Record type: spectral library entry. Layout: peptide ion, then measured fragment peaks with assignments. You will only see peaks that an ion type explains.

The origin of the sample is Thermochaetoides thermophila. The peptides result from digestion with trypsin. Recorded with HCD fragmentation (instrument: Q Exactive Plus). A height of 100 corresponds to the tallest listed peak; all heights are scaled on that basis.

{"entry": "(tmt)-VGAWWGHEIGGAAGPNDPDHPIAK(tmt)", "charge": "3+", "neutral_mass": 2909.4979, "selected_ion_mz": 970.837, "mz": [110.071, 230.170, 350.145, 376.275, 397.757, 447.312, 457.297, 503.797, 560.395, 576.791, 633.331, 643.374, 657.449, 666.855, 690.355, 695.367, 725.874, 730.886, 761.394, 789.903, 794.508, 829.454, 886.475, 952.966, 953.464, 964.832, 1006.586, 1023.534, 1059.006, 1152.574, 1265.660, 1389.726, 1450.742, 1521.780, 1578.806], "intensity": [14, 13, 9, 10, 7, 20, 10, 15, 7, 26, 8, 16, 100, 9, 17, 15, 11, 7, 10, 6, 22, 12, 18, 15, 20, 7, 34, 11, 8, 12, 10, 6, 8, 7, 6], "annotation": ["imm(H)", "cleaved tag", "int PDH", "y(1)", "y(5)^2", "y(2)", "b(3)", "y(7)^2", "y(3)", "b(8)^2", "b(9)^2", "b(4)", "y(4)", "y(10)^2", "b(11)^2", "y(11)^2", "b(12)^2", "y(12)^2", "b(13)^2", "b(14)^2", "y(5)", "b(5)", "b(6)", "b(17)^2", "b(17)^2 iso1", "parent-H2O^3", "y(7)", "b(7)", "b(19)^2", "b(8)", "b(9)", "y(11)", "b(12)", "b(13)", "b(14)"]}
Certainty: near certain

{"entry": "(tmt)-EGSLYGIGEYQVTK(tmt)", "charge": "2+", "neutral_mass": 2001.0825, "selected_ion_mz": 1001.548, "mz": [230.170, 331.217, 359.212, 376.275, 416.235, 477.322, 503.265, 576.391, 588.354, 616.349, 704.450, 751.417, 779.412, 836.433, 867.511, 921.524, 949.518, 979.536, 992.543, 996.556, 1006.539, 1053.575, 1135.580, 1166.661, 1223.682, 1298.645, 1386.747, 1426.703, 1499.818, 1525.766, 1643.889], "intensity": [87, 20, 45, 63, 16, 69, 56, 46, 33, 80, 28, 24, 74, 76, 50, 26, 68, 16, 48, 19, 19, 100, 47, 24, 72, 27, 48, 40, 11, 19, 22], "annotation": ["cleaved tag", "a(1)", "b(1)", "y(1)", "b(2)", "y(2)", "b(3)", "y(3)", "a(4)", "b(4)", "y(4)", "a(5)", "b(5)", "b(6)", "y(5)", "a(7)", "b(7)", "y(6)-NH3", "parent-H2O^2", "y(6)", "b(8)", "y(7)", "b(9)", "y(8)", "y(9)", "b(10)", "y(10)", "b(11)", "y(11)", "b(12)", "y(13)"]}
Certainty: near certain